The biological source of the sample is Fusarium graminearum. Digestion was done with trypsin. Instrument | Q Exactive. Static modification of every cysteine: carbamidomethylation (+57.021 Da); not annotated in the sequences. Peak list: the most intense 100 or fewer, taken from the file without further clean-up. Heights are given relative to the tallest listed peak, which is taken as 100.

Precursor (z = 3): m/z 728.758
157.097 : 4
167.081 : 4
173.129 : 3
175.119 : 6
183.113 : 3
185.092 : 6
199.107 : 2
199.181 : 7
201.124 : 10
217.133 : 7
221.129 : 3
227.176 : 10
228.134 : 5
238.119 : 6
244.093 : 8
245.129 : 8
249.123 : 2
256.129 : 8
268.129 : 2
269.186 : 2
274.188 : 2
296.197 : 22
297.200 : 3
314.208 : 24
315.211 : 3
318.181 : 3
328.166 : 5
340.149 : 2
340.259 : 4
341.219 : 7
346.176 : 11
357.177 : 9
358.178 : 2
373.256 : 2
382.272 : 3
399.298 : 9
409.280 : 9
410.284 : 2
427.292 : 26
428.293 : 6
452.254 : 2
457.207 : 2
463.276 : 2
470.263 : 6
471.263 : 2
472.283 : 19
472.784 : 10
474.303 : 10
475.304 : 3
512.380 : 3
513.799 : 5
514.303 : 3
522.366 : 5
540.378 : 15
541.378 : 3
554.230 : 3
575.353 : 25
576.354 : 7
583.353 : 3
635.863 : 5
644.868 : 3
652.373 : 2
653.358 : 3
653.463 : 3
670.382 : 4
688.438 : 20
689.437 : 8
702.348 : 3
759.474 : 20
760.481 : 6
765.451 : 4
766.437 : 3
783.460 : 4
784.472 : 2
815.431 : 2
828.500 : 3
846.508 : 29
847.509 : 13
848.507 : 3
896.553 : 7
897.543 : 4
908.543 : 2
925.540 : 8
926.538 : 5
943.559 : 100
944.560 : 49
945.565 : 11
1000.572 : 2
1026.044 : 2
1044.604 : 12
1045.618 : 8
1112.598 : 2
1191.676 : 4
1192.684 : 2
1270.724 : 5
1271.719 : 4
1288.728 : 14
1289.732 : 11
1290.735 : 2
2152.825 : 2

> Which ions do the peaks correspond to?
* 175.12 = y1
* 274.19 = y2
* 373.26 = y3
* 474.30 = y4
* 575.35 = y5
* 688.44 = y6
* 759.47 = y7
* 846.51 = y8
* 943.56 = y9
* 472.28 = y9 2+
* 1044.60 = y10
* 1191.68 = y11
* 1288.73 = y12
* 644.87 = y12 2+
* 201.12 = b2
* 314.21 = b3
* 427.29 = b4
* 540.38 = b5
* 653.46 = b6
* 896.55 = b8
* 828.50 = y8-H2O
* 925.54 = y9-H2O
* 463.28 = y9-H2O 2+
* 513.80 = y10-H2O 2+
* 1270.72 = y12-H2O
* 635.86 = y12-H2O 2+
* 183.11 = b2-H2O
* 296.20 = b3-H2O
* 409.28 = b4-H2O
* 522.37 = b5-H2O
* 173.13 = a2
* 399.30 = a4
* 512.38 = a5
* 157.10 = internal PS-CO
* 167.08 = internal PS-H2O
* 185.09 = internal PS
* 199.11 = internal TP
* 199.18 = internal LL-CO
* 217.13 = internal PF-CO
* 221.13 = internal FT-CO
* 227.18 = internal LL
* 228.13 = internal IN
* 238.12 = internal PSA-H2O
* 244.09 = internal NE
* 245.13 = internal PF
* 249.12 = internal FT
* 256.13 = internal PSA
* 328.17 = internal PFT-H2O
* 340.26 = internal LLI
* 341.22 = internal IIN
* 346.18 = internal PFT
* 357.18 = internal INE
* 470.26 = internal IINE
* 297.20 = b3-H2O 13C
* 315.21 = b3 13C
* 358.18 = internal INE 13C
* 410.28 = b4-H2O 13C
* 428.29 = b4 13C
* 471.26 = internal IINE 13C
* 472.78 = y9 2+ 13C
* 475.30 = y4 13C
* 514.30 = y10-H2O 2+ 13C
* 541.38 = b5 13C
* 576.35 = y5 13C
* 689.44 = y6 13C
* 760.48 = y7 13C
* 847.51 = y8 13C
* 848.51 = y8 13C2
* 926.54 = y9-H2O 13C
* 944.56 = y9 13C
* 945.57 = y9 13C2
* 1192.68 = y11 13C
* 1271.72 = y12-H2O 13C
* 1289.73 = y12 13C
* 1290.74 = y12 13C2

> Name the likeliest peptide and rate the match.
ISLLIINEPFTPSALTTVVR, probability 99%

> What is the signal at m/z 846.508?
Peak m/z 846.508 -> y8: the last 8 residues (SALTTVVR), charge 1+.

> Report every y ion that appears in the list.
y1, y2, y3, y4, y5, y6, y7, y8, y9, y10, y11 and y12.

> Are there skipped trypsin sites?
No missed sites.